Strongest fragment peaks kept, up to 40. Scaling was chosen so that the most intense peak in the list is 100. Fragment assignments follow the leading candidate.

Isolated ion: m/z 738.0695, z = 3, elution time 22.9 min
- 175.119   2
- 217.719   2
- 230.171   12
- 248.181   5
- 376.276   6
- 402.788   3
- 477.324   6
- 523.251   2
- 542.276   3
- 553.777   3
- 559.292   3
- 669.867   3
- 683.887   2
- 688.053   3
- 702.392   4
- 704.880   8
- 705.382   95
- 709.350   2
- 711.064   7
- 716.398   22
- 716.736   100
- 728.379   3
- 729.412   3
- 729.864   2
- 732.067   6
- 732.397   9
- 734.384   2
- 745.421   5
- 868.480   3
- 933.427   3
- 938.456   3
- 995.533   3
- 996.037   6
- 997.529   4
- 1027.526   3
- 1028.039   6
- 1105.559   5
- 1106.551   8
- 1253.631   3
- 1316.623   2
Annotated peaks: 230.171 is tag ion, 376.276 is y1, 402.788 is y3(2+), 702.392 is y8-CH4SO(2+), 716.736 is parent-CH4SO(3+), 728.379 is b4-NH3, 732.067 is parent-H2O(3+), 732.397 is parent-NH3(3+), 734.384 is y8(2+), 745.421 is b4
Candidates, best first:
1) (tmt)-FRPDM(ox)EEEEAK(tmt)K(tmt) (90%)
Formula: C88[13C]12H161N20[15N]3O30S | Theoretical neutral mass: 2211.1814 Da | Bonds covered: 3 of 11 | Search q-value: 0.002 | From protein: Proteasome subunit beta type-7 (Psmb7, Q9JHW0) | Protein positions: 185-196 | Species: Rattus norvegicus | Measured neutral mass: 2211.187 Da

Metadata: The sample material stems from Rattus norvegicus. Proteins were cut into peptides with trypsin. Instrument: Q Exactive HF; fragmentation: HCD.